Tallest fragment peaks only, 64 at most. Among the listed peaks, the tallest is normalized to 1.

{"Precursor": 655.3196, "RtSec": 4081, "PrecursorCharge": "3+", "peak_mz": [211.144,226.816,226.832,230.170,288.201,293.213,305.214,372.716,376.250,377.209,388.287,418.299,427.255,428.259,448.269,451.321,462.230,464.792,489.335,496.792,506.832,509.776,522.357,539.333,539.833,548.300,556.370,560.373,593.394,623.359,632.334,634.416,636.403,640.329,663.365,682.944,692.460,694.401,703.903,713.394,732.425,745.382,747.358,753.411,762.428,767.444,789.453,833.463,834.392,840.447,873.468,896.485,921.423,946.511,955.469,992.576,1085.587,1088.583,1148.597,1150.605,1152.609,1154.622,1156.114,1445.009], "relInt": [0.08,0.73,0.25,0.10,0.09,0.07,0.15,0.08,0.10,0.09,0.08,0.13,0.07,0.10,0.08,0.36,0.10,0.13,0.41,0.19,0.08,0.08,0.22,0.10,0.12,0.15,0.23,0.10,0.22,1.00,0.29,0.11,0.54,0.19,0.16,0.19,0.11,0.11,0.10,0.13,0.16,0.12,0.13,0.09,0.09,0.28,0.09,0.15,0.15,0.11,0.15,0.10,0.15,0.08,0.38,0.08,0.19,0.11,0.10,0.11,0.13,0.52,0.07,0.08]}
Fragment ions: 305.214 intact tag; 376.250 b1; 462.230 y4; 489.335 b2; 632.334 y6; 636.403 b3; 747.358 y7; 767.444 b4; 834.392 y8; 896.485 b5; 921.423 y9
Match: (+304.21)-ALFMEM(+15.99)SSN(+0.98)GIAESR
Probability: 0.99
Molecular formula: C76[13C]7H135N19[15N]2O29S2; Intensity explained: 21%; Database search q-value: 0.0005; Source protein: Guanosine monophosphate reductase (B9G79_10140, A0A1Z3N8V4); Residues: 326-340; Organism: Bdellovibrio bacteriovorus; Residues the ladder does not order: G10-I11, A12-R15

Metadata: Digestion: trypsin. MS used: Orbitrap Fusion Lumos.